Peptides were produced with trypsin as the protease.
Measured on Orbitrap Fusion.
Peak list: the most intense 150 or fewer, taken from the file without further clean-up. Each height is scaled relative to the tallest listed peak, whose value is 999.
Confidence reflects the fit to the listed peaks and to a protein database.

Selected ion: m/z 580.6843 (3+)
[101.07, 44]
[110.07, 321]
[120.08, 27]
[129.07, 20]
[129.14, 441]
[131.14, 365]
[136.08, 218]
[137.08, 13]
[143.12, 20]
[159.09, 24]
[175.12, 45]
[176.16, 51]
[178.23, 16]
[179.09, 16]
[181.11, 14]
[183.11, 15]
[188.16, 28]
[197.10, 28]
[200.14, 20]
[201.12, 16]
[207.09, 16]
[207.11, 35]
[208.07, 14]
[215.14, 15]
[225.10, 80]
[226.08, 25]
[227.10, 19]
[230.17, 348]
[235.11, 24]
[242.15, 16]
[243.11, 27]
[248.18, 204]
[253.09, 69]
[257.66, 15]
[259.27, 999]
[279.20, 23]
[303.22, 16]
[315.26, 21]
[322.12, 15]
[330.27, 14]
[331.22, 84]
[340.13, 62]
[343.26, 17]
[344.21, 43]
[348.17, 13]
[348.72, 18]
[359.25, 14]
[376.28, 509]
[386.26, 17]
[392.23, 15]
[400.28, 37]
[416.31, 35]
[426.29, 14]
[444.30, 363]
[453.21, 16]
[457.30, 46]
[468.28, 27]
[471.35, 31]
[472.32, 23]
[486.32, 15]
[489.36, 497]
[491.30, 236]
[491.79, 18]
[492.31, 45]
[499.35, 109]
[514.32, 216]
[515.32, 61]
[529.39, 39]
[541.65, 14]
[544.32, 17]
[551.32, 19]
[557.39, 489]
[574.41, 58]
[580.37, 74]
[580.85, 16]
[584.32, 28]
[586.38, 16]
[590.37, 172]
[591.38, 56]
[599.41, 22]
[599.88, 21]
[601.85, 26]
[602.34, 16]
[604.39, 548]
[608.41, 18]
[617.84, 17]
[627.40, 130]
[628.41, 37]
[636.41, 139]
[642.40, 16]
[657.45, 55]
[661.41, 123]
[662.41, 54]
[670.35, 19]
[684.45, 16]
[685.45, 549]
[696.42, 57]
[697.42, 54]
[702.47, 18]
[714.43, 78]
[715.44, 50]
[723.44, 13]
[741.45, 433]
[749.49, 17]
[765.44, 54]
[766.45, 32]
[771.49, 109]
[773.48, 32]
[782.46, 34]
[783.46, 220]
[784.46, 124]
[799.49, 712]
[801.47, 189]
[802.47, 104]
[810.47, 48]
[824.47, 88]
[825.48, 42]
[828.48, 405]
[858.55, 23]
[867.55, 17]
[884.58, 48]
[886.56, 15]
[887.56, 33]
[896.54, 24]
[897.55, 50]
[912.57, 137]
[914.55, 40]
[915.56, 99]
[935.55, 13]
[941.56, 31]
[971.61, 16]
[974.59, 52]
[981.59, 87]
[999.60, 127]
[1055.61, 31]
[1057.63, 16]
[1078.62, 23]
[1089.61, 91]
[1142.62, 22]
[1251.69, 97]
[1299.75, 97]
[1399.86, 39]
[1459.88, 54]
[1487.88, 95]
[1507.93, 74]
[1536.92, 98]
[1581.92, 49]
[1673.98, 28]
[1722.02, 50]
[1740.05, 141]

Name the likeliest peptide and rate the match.
1. [TMT6plex]-TLLQNISHDLK[TMT6plex] (confidence 0.99)

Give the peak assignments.
m/z 376.28: y1+
m/z 489.36: y2+
m/z 604.39: y3+
m/z 741.45: y4+
m/z 828.48: y5+
m/z 941.56: y6+
m/z 1055.61: y7+
m/z 331.22: b1+
m/z 444.30: b2+
m/z 557.39: b3+
m/z 685.45: b4+
m/z 799.49: b5+
m/z 912.57: b6+
m/z 999.60: b7+
m/z 1251.69: b9+
m/z 359.25: y1-NH3+
m/z 471.35: y2-H2O+
m/z 586.38: y3-H2O+
m/z 723.44: y4-H2O+
m/z 810.47: y5-H2O+
m/z 696.42: y10-H2O++
m/z 426.29: b2-H2O+
m/z 782.46: b5-NH3+
m/z 981.59: b7-H2O+
m/z 617.84: b9-NH3++
m/z 303.22: a1+
m/z 416.31: a2+
m/z 529.39: a3+
m/z 657.45: a4+
m/z 771.49: a5+
m/z 884.58: a6+
m/z 971.61: a7+
m/z 1740.05: precursor+
m/z 183.11: internal IS-H2O
m/z 197.10: internal SH-CO
m/z 201.12: internal IS
m/z 207.09: internal SH-H2O
m/z 225.10: internal SH
m/z 242.15: internal LQ
m/z 243.11: internal QN
m/z 253.09: internal HD
m/z 322.12: internal SHD-H2O
m/z 340.13: internal SHD
m/z 453.21: internal ISHD
m/z 101.07: Q immonium
m/z 110.07: H immonium
m/z 230.17: cleaved tag
m/z 129.14: reporter ion
m/z 131.14: reporter ion

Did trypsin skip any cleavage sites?
Count: 0.

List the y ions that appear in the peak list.
y1, y2, y3, y4, y5, y6 and y7.